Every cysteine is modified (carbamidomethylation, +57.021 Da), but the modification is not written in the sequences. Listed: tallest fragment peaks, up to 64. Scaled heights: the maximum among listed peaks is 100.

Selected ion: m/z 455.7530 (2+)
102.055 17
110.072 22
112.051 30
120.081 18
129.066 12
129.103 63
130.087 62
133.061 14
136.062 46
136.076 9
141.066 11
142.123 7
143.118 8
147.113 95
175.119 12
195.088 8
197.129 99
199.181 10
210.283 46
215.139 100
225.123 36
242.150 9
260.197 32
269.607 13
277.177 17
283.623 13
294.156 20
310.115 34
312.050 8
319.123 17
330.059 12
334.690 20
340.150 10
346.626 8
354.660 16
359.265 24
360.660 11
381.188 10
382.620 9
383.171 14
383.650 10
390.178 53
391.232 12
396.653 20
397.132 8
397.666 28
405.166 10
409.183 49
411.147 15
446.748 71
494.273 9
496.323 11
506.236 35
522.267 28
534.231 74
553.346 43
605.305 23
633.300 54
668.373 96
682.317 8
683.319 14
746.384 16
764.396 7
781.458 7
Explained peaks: a1 at 102.055, H immonium at 110.072, y1-H2O at 129.103, y1-NH3 at 130.087, y1 at 147.113, GH internal at 195.088, a2 at 215.139, b2-H2O at 225.123, y2 at 260.197, y5^2 at 277.177, GHV internal at 294.156, DGH internal at 310.115, y6^2 at 334.690, b3-H2O at 340.150, y3 at 359.265, y7^2 at 391.232, DGHV internal at 409.183, parent-H2O^2 at 446.748, y4 at 496.323, b5-H2O at 534.231, y5 at 553.346, b6-H2O at 633.300, y6 at 668.373, b7-H2O at 746.384, b7 at 764.396, y7 at 781.458
Candidate sequences:
#1 ELDGHVLK (prob. 0.99)
PTMs: none | Calculated mass: 909.4920 Da | Precursor mass error: -0.6 ppm | Bonds covered: 7 of 7 | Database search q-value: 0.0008 | Neutral mass: 909.491 Da

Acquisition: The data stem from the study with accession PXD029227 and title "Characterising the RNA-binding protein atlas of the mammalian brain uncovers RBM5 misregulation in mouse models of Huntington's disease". Organism of origin: Mus musculus. Sample details: material: brain hemisphere dissociated cells; genotype: wild type (R6/2 littermate); treatment: UV cross-linked (254 nm); extract: oligo(dT) pull-down of RNA-bound peptides; method: Q Exactive HF, C18 nanoLC, DDA. The enzyme used for digestion was trypsin. The fragments were produced by HCD.